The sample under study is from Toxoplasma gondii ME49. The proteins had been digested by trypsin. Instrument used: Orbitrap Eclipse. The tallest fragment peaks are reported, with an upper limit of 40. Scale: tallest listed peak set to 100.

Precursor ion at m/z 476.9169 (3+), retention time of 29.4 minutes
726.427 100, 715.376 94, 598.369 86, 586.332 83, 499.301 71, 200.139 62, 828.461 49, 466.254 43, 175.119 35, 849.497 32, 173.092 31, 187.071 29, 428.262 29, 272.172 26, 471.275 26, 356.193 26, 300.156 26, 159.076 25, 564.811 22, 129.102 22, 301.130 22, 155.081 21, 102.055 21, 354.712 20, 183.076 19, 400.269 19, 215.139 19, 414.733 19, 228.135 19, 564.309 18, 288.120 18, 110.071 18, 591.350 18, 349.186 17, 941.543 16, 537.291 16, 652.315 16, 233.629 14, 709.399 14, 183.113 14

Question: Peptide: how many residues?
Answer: Peptide length = 13 residues.

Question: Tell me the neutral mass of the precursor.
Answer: Taking the proton mass 1.00728 off the m/z and then multiplying by 3 gives 1427.729 Da.

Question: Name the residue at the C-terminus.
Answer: R, that is, arginine.

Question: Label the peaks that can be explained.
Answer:
y1	175.119
y2	272.172
y3	400.269
y5	586.332
y6	715.376
y7	828.461
y7^2+	414.733
y8	941.543
y8^2+	471.275
y10^2+	564.309
y6-H2O^2+	349.186
b2-H2O	183.076
a1	102.055
a2	173.092
int(TGE)	288.120
int(GEL)	300.156
y10^2+ 13C	564.811

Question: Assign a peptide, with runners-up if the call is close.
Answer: EATGELLEGEKPR [99%]
Another precursor seems to contribute: NLQVAGPVR [z=2] - b2 228.135, b3 356.193, y4 428.262, y5 499.301, y6 598.369, y7 726.427